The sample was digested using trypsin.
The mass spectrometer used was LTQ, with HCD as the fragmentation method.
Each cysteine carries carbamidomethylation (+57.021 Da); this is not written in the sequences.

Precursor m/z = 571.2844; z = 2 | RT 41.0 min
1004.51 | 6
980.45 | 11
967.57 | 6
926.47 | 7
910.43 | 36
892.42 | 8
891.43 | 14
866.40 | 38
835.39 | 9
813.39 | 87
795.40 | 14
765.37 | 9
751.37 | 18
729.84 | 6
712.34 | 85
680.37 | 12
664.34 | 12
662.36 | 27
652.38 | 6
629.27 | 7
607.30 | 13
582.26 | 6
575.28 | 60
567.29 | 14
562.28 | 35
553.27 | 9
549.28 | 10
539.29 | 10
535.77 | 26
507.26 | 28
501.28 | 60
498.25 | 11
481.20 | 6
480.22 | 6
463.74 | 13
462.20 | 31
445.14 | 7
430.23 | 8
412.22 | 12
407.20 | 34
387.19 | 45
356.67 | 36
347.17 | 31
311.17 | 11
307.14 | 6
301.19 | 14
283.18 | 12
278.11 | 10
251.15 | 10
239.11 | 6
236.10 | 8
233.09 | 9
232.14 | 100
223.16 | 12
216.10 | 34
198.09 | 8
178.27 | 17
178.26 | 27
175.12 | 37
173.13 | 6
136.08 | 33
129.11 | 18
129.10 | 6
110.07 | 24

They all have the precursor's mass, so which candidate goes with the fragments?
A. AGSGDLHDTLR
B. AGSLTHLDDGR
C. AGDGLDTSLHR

B, i.e. AGSLTHLDDGR. Looking at matched b and y ions, we get 6 for A, 19 for B and 3 for C.

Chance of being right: 0.99
Fragment ions:
175.12: y1
232.14: y2
347.17: y3
462.20: y4
575.28: y5
712.34: y6
356.67: y6++
813.39: y7
407.20: y7++
926.47: y8
463.74: y8++
507.26: y9++
535.77: y10++
216.10: b3
430.23: b5
567.29: b6
680.37: b7
795.40: b8
910.43: b9
498.25: y9-H2O++
198.09: b3-H2O
311.17: b4-H2O
412.22: b5-H2O
549.28: b6-H2O
662.36: b7-H2O
892.42: b9-H2O
539.29: a6
652.38: a7
562.28: p-H2O++
223.16: int(HL-CO)
239.11: int(TH)
251.15: int(HL)
481.20: int(HLDD)
110.07: H immonium
Another precursor seems to contribute: YNDSYPGTAR, 2+, precursor 572.26. Ions: b2 278.11, y5 501.28, y6 664.34, y7 751.37, y8 866.40, y9 980.45